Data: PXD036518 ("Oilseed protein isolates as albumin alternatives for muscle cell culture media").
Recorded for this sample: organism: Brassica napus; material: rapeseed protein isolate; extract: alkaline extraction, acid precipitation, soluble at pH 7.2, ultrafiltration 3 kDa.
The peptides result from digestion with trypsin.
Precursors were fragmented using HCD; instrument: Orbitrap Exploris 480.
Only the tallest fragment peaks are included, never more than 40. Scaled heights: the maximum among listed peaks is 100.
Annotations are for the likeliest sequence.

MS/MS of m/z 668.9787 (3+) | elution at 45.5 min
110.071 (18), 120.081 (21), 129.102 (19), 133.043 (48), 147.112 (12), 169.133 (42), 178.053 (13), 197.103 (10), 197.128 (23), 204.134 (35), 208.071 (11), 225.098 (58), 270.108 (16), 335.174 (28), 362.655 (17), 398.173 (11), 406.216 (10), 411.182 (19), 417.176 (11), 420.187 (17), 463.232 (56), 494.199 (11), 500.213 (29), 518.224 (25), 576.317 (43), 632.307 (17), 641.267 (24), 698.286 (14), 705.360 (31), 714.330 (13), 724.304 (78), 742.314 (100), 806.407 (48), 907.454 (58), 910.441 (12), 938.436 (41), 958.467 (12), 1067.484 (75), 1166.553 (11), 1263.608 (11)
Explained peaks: y1 +K = 147.112, y2 +G = 204.134, y3 +M = 335.174, y4 +A = 406.216, y5 +G = 463.232, y6 +L = 576.317, y7 +E = 705.360, y8 +T = 806.407, y9 +T = 907.454, y10 +C[Carbamidomethyl] = 1067.484, y11 +V = 1166.553, y12 +P = 1263.608, y12(2+) = 632.307, b2 +SH = 225.098, b5 +PGD = 494.199, b6 +F = 641.267, b7 +T = 742.314, b8(2+) +P = 420.187, b9 +V = 938.436, y1-H2O = 129.102, b7-H2O = 724.304, b7-H2O(2+) = 362.655, b8-H2O(2+) = 411.182, a2 = 197.103, a9 = 910.441, internal-PV-CO = 169.133, internal-PV = 197.128, internal-PGD = 270.108, internal-PGDF = 417.176, internal-PGDFT = 518.224, immonium H = 110.071, immonium F = 120.081, immonium C(cam) = 133.043
Best candidate: SHPGDFTPVC[Carbamidomethyl]TTELGAMGK, 99%
Mods: carbamidomethylation on C10
Calculated mass: 2003.9081 Da
Precursor mass error: +3.1 ppm
Matched intensity: 91%
Bond coverage: 15 of 18
Cleavage: one end was not made by the enzyme